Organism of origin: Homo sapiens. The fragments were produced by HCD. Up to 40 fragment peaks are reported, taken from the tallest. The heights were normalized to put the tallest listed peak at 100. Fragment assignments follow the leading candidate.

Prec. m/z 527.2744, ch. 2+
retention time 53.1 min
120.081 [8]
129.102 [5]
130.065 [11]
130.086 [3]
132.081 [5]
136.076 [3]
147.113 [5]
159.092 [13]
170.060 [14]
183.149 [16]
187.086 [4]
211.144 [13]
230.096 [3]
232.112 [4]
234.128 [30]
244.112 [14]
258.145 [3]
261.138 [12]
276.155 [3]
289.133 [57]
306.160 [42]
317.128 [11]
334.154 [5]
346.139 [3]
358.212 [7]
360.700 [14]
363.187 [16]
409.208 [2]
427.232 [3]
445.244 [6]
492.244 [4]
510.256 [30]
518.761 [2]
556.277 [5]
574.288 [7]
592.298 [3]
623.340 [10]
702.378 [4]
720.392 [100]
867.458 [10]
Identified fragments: {"147.113": "y1", "276.155": "y2", "363.187": "y3", "510.256": "y4", "623.340": "y5", "720.392": "y6", "360.700": "y6^2+", "867.458": "y7", "334.154": "b2", "129.102": "y1-H2O", "130.086": "y1-NH3", "258.145": "y2-H2O", "492.244": "y4-H2O", "702.378": "y6-H2O", "306.160": "a2", "518.761": "precursor-NH3^2+", "183.149": "internal-PI-CO", "211.144": "internal-PI", "358.212": "internal-FPI", "445.244": "internal-PIFS", "574.288": "internal-PIFSE", "120.081": "imm F", "159.092": "imm W"}
Candidate: WFPIFSEK - confident
Modifications: none
Formula: C54H72N10O12
Monoisotopic mass: 1052.5331 Da
Mass error: +1.1 ppm
Backbone bonds with an ion: 7 of 7
Measured neutral mass: 1052.534 Da
Order not fixed by the main ion series: none